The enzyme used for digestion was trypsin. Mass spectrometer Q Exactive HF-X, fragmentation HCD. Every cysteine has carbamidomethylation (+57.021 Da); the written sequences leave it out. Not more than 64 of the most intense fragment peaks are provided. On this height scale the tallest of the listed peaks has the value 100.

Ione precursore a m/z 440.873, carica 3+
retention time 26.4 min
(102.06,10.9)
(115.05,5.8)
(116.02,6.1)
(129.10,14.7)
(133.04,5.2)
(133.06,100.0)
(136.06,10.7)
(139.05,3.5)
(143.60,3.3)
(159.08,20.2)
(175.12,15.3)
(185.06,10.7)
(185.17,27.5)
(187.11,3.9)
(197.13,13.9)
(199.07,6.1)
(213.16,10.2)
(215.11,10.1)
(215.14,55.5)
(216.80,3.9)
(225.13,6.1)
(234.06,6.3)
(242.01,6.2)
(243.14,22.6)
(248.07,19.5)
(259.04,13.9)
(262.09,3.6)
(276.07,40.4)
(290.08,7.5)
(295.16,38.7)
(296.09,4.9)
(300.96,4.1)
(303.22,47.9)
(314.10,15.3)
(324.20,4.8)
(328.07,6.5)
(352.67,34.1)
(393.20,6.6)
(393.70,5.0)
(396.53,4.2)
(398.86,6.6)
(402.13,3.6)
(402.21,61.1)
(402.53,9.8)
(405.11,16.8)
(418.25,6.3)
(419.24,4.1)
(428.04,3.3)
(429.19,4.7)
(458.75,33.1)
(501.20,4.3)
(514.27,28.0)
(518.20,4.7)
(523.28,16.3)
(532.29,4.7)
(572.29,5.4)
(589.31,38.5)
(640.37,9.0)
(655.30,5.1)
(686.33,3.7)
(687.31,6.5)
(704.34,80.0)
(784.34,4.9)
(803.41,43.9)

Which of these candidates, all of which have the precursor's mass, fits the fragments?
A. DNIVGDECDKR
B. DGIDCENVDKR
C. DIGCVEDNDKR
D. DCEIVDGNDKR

The answer is D. Match counts for b and y ions: 3 for A, 3 for B, 4 for C and 15 for D.

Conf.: confident, 99%
Peak assignments: 102.06: imm(E), 133.04: imm(C(cam)), 143.60: y2-NH3++, 175.12: y1+, 185.17: int(IV-CO), 187.11: int(VD-CO), 213.16: int(IV), 215.11: int(VD), 215.14: int(EI-CO), 225.13: int(EI-H2O), 243.14: int(EI), 248.07: a2+, 262.09: int(CE-CO), 276.07: b2+, 290.08: int(CE), 295.16: y5++, 303.22: y2+, 352.67: y6++, 393.20: y7-H2O++, 402.21: y7++, 402.53: y10+++, 405.11: b3+, 418.25: y3+, 458.75: y8++, 514.27: y9-H2O++, 518.20: b4+, 523.28: y9++, 532.29: y4+, 572.29: y5-NH3+, 589.31: y5+, 686.33: y6-H2O+, 687.31: y6-NH3+, 704.34: y6+, 803.41: y7+